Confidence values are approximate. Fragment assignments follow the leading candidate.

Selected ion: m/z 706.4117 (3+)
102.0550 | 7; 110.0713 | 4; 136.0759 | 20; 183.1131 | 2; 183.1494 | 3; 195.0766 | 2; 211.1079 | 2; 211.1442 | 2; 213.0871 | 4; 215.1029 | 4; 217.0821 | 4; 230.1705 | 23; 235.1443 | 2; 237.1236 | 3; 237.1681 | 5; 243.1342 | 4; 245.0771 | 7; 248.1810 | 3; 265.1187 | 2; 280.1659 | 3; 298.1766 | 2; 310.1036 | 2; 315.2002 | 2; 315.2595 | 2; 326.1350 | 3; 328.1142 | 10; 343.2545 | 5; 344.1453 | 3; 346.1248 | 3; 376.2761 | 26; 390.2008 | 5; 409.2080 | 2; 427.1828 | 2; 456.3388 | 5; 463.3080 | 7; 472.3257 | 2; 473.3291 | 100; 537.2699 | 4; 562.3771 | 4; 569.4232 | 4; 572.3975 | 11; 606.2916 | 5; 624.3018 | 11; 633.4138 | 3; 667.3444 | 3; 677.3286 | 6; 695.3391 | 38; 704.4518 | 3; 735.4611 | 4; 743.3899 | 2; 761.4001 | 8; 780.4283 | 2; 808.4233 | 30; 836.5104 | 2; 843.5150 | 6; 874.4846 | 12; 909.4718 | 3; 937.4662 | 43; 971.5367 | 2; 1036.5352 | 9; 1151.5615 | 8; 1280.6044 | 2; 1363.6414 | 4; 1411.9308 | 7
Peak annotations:
- y1, 376.2761
- intact tag, 230.1705
- b7, 874.4846
- b6, 761.4001
- imm. E, 102.0550
- y2, 463.3080
- y3, 562.3771
- y4, 633.4138
- y5, 704.4518
- b8, 971.5367
- b6-H2O, 743.3899
Peptide: [TMT6plex]-ASNTSALPISEIAAVSK[TMT6plex] - high
Modified residues: a TMT 6/10/11-plex tag on the N-terminus and a TMT 6/10/11-plex tag on K17; Theoretical neutral mass: 2116.2145 Da; Taxon: Homo sapiens; Measured neutral mass: 2116.213 Da; Peptide ends: one end was not made by the enzyme

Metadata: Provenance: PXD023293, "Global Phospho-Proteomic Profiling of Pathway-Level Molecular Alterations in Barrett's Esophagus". The sample was sourced from Homo sapiens. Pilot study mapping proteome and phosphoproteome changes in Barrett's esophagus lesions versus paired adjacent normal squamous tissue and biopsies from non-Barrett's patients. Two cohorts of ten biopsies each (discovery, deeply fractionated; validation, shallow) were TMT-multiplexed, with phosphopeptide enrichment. The sample: material: esophageal biopsy; multiplexed: Barrett's esophagus, paired adjacent normal and non-Barrett's control biopsies. Enzymatic digestion was performed using trypsin. Acquired on Q Exactive HF-X. Multiply charged fragments may be listed at their singly charged m/z, since the data were charge-deconvoluted.